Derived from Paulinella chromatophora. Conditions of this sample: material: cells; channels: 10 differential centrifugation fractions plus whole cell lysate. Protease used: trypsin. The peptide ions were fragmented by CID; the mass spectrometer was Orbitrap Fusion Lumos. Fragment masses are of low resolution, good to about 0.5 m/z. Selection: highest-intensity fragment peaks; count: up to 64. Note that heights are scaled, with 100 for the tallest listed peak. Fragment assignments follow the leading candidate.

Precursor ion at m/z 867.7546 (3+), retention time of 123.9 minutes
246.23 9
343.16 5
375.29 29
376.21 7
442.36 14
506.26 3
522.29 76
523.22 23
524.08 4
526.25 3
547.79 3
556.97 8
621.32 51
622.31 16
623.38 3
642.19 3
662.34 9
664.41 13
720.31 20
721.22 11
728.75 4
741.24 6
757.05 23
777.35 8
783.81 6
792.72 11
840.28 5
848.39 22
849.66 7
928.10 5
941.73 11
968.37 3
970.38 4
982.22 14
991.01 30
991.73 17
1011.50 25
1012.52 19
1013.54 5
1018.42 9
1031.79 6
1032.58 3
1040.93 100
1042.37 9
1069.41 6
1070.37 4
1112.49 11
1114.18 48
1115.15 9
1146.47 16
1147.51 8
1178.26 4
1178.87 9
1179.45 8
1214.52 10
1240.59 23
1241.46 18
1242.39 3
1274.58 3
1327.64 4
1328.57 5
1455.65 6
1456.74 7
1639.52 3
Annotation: [(1040.93, "b17++"), (522.29, "y4"), (621.32, "y5"), (1114.18, "b18++"), (991.01, "b16++"), (375.29, "y3"), (1011.50, "b7"), (523.22, "y4 iso1"), (757.05, "b12++"), (1240.59, "b9"), (848.39, "b6"), (720.31, "y6"), (1012.52, "b7 iso1"), (1241.46, "b9 iso1"), (622.31, "y5 iso1"), (1146.47, "y10"), (982.22, "b16-H2O++"), (442.36, "b2"), (664.41, "b10++"), (792.72, "b13++"), (1112.49, "b8"), (721.22, "y6 iso1"), (941.73, "b15++"), (1214.52, "b20++"), (246.23, "y2"), (1018.42, "y8"), (662.34, "b4"), (1178.87, "b19++"), (777.35, "b5"), (1147.51, "y10 iso1"), (376.21, "y3 iso1"), (1455.65, "b11"), (343.16, "b1"), (1327.64, "b10"), (970.38, "y17++"), (506.26, "b7++"), (1274.58, "y11")]
Candidate: (tmt)-LVGYDAYTQSQGAC(triox)FVVFEAR (highly likely, 90%)
Molecular formula: C113[13C]4H174N27[15N]O37S
Monoisotopic mass: 2600.2420 Da
Error: -0.0 ppm
Explained intensity: 83%